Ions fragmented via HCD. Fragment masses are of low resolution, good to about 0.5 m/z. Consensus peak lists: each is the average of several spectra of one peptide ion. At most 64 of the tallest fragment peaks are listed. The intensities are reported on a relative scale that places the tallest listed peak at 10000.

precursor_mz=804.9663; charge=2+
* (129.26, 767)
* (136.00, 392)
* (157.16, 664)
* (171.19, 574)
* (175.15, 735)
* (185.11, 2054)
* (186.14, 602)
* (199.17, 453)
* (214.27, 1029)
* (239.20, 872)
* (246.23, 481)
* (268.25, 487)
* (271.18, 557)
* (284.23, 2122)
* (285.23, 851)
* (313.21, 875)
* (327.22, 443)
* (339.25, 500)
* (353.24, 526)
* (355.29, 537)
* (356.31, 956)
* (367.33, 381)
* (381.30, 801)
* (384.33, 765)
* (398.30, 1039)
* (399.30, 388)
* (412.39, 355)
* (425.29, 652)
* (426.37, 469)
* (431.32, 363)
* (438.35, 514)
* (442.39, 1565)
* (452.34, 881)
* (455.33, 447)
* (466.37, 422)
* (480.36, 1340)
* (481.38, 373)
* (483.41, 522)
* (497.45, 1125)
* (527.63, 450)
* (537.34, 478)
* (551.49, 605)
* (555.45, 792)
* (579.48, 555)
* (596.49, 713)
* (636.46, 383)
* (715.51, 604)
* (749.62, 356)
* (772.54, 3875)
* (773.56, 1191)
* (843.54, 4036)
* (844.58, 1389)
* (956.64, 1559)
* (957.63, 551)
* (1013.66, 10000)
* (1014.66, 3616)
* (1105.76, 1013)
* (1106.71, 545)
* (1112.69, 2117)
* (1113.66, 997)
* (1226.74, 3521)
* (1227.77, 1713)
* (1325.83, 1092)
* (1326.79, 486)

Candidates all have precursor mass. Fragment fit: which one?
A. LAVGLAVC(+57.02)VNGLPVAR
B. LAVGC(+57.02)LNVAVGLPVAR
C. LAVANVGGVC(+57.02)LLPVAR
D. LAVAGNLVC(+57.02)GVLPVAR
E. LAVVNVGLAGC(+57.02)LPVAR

E, peptide LAVVNVGLAGC(+57.02)LPVAR.

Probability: 0.99
Ion assignments:
y1: 175.15
y2: 246.23
y4: 442.39
y5: 555.45
y6: 715.51
y7: 772.54
y8: 843.54
y9: 956.64
y10: 1013.66
y11: 1112.69
y12: 1226.74
y13: 1325.83
b2: 185.11
b3: 284.23
b5: 497.45
b6: 596.49
y3-H2O: 327.22
y4-NH3: 425.29
b5-NH3: 480.36
b6-NH3: 579.48
b7-NH3: 636.46
b8-NH3: 749.62
a4: 355.29
b5-NH3 13C: 481.38
y7 13C: 773.56
y8 13C: 844.58
y9 13C: 957.63
y10 13C: 1014.66
y11 13C: 1113.66
y12 13C: 1227.77
y13 13C: 1326.79